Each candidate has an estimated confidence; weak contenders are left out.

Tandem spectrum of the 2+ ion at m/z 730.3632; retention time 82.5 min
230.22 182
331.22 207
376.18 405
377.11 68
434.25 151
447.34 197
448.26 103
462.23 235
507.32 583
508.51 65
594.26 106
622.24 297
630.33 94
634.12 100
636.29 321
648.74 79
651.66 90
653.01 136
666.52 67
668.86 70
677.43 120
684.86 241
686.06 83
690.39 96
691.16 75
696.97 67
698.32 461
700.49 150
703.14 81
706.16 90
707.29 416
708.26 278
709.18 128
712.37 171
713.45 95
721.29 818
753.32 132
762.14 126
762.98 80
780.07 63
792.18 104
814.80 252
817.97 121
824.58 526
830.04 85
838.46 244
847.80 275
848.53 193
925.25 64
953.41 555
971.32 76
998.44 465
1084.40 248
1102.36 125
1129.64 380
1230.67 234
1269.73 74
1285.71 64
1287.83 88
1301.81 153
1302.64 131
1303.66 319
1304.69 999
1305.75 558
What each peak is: 376.18 = y1 +K[TMT6plex], 507.32 = y2 +M, 636.29 = y3 +E, 707.29 = y4 +A, 838.46 = y5 +M, 998.44 = y6 +C[Carbamidomethyl], 1129.64 = y7 +M, 331.22 = b1 +[TMT6plex]-T, 462.23 = b2 +M, 622.24 = b3 +C[Carbamidomethyl], 753.32 = b4 +M, 953.41 = b6 +AE, 1084.40 = b7 +M, 690.39 = y4-NH3, 434.25 = a2, 594.26 = a3, 721.29 = p-H2O(2+), 377.11 = y1 13C, 508.51 = y2 13C
Shortlist:
* [TMT6plex]-TMC[Carbamidomethyl]MAEMK[TMT6plex] (99%)
PTMs: a TMT 6/10/11-plex tag on the N-terminus, carbamidomethylation on C3 and a TMT 6/10/11-plex tag on K8
Error: +0.7 ppm
Cleavages seen: 7 of 7
From protein: Queuine tRNA-ribosyltransferase catalytic subunit 1 (PAPYR_5699, A0ABQ8UKM3)
Position in protein: 218-225
Protein's organism: Paratrimastix pyriformis
Observed mass: 1458.712 Da

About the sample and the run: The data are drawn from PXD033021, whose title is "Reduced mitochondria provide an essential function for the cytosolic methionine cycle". Sample origin: Paratrimastix pyriformis. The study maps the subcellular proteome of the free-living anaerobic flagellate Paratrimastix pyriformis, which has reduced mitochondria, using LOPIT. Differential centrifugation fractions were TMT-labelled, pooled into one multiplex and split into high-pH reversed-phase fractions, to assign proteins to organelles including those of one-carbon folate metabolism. Sample details: material: cells; tmt channels: differential centrifugation subcellular fractions (LOPIT). Digest: trypsin. The peptide ions were fragmented by CID; the mass spectrometer was Orbitrap Fusion. Fragment masses are of low resolution, good to about 0.5 m/z.